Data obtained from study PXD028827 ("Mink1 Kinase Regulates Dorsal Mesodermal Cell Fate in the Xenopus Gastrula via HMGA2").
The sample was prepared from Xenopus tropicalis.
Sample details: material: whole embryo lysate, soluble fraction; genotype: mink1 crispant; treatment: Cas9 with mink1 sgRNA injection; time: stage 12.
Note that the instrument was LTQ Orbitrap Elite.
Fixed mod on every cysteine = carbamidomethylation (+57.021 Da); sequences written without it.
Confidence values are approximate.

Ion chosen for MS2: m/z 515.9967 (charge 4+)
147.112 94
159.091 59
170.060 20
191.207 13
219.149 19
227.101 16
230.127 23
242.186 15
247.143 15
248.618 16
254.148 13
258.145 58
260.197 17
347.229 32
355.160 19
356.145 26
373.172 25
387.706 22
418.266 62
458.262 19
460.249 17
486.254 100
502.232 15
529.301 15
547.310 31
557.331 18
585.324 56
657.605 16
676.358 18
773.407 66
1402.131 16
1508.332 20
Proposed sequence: no reliable match
Neutral mass: 2059.958 Da